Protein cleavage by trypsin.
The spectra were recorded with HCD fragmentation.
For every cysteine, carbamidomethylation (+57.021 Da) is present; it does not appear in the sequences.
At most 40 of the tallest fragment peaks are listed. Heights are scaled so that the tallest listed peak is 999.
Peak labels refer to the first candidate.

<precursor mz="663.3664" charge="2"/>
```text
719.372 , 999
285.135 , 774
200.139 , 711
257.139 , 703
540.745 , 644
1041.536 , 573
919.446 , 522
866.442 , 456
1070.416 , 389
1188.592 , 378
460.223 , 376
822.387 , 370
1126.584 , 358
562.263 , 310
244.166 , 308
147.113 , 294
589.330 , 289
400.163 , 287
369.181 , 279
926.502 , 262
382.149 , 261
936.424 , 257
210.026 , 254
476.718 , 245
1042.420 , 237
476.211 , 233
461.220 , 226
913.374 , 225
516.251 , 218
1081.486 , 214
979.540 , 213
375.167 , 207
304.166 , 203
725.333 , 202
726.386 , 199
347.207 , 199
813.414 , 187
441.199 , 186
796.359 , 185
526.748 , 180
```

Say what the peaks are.
  147.113 y1
  244.166 y2
  719.372 y6
  866.442 y7
  1126.584 y9
  200.139 b2
  347.207 b3
  375.167 internal-PYN
  476.211 internal-PYNT

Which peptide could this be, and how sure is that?
AKFLFPYNTPK
Match probability: 99%
Lower-ranked matches: none